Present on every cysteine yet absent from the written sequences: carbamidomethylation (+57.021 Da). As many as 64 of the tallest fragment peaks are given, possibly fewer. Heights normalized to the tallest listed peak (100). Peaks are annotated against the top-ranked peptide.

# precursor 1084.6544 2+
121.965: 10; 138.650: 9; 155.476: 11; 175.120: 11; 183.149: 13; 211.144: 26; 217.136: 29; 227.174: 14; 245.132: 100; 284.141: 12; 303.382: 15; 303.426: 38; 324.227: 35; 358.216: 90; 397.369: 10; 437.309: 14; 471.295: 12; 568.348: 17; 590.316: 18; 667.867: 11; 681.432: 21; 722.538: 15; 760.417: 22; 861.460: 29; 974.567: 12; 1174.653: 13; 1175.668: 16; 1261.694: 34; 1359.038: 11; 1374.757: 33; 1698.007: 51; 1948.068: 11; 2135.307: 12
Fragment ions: 590.316 y6, 760.417 y8, 861.460 y9, 974.567 y10, 1174.653 y12, 1261.694 y13, 1374.757 y14, 1698.007 y17, 245.132 b2, 358.216 b3, 471.295 b4, 568.348 b5, 681.432 b6, 217.136 a2, 183.149 int(LP-CO), 211.144 int(LP), 227.174 int(LI), 324.227 int(ILP), 437.309 int(LILP)
Best hit: MLILPLIISSLITGLSGLDAK
P(correct): 99%
Mods: none; Elemental formula: C100H178N22O28S; Theoretical neutral mass: 2167.2902 Da; Share of listed intensity explained: 75%; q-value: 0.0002; Protein: Excitatory amino acid transporter 2 (SLC1A2, P43004); Protein positions: 91-111; Order not fixed by the main ion series: M1-L2, S10-L11, G14-L15, S16-K21

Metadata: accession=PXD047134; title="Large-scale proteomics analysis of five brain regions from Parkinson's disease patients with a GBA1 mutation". The origin of the sample is Homo sapiens. Sample details: material: brain tissue; clinical group: idiopathic Parkinson's disease. Proteins were cut into peptides with trypsin. Precursors were fragmented using HCD; instrument: Q Exactive HF.